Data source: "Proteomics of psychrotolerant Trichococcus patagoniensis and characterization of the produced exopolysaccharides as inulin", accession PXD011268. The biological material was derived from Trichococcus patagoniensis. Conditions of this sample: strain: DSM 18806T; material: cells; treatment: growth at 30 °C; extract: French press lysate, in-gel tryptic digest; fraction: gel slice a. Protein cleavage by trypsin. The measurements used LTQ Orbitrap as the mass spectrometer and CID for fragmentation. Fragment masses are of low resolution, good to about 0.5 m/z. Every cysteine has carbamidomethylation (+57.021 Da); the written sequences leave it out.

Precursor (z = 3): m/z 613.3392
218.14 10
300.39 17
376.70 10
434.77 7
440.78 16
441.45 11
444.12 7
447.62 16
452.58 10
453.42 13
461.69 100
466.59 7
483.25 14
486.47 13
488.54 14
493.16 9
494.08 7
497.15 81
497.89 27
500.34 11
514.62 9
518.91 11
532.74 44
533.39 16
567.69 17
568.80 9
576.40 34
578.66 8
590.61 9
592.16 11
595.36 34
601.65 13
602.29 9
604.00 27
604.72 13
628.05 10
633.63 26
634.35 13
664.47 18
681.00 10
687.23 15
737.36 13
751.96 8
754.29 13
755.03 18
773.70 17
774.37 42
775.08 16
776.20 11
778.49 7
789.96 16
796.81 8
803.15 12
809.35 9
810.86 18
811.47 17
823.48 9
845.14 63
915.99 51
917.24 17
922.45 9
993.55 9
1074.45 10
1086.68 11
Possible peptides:
1. MKNHLQGIAASDGIAIAK [0.99]
Molecular formula: C79H136N24O24S
Precursor mass error: +4.2 ppm
Cleavages seen: 11 of 17
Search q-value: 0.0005
Species: Trichococcus patagoniensis
Peak annotations:
- 218.14: y2
- 687.23: y7
- 774.37: y8
- 1086.68: y12
- 664.47: y14²⁺
- 789.96: y16²⁺
- 376.70: b6²⁺
- 809.35: b7
- 922.45: b8
- 461.69: b8²⁺
- 993.55: b9
- 532.74: b10²⁺
- 576.40: b11²⁺
- 633.63: b12²⁺
- 754.29: b15²⁺
- 810.86: b16²⁺
- 493.16: b4-H2O
- 497.15: b9²⁺ or y5-H2O
- 845.14: y9 or y17-H2O²⁺